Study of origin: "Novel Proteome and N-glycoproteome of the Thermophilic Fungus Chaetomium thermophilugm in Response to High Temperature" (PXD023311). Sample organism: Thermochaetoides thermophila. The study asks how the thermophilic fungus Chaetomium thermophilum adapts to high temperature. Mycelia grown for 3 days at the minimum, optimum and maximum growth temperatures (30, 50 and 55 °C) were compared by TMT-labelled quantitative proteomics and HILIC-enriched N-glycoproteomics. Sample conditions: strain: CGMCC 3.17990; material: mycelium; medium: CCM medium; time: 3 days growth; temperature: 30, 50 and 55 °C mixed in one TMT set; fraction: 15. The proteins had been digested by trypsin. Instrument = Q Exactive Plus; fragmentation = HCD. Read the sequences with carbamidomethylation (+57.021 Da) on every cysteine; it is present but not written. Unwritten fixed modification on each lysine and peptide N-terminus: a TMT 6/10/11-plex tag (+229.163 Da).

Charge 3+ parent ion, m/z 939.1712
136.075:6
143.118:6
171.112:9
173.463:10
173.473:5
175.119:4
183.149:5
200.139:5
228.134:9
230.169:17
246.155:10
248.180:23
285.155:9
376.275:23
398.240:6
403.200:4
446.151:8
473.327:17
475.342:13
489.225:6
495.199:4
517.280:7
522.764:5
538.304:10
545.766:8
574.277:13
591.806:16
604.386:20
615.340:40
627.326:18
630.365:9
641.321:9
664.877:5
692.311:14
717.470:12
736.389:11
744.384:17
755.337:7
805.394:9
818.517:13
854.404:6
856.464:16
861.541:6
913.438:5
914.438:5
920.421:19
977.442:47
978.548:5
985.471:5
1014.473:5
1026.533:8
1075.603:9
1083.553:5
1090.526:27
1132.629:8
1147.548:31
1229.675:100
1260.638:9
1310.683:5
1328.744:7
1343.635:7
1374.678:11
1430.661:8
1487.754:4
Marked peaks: 376.275 y1, 475.342 y2, 604.386 y3, 717.470 y4, 818.517 y5, 978.548 y6, 1075.603 y7, 538.304 y7^2, 1132.629 y8, 1229.675 y9, 615.340 y9^2, 1328.744 y10, 664.877 y10^2, 692.311 b4, 805.394 b5, 920.421 b6, 977.442 b7, 1090.526 b8, 1147.548 b9, 1260.638 b10, 1374.678 b11, 1487.754 b12, 1026.533 b8-64, 1083.553 b9-64, 1310.683 b11-64, 143.118 int. GI-28, 171.112 int. GI, 200.139 int. LN-28, 228.134 int. LN, 285.155 int. GLN, 398.240 int. IGLN, 230.169 tag ion
Interpretation: GM(ox)EELDGIGLNIVPGPCTIEVK
Match confidence: 0.99
Monoisotopic mass: 2814.4913 Da
Precursor mass error: +0.2 ppm
Matched intensity: 65%
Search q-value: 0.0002
From protein: Allergen Asp f 4 (CTHT_0055620, G0SC22)
Protein positions: 271-292
Neutral mass: 2814.492 Da
Residues the ladder does not order: G1-E4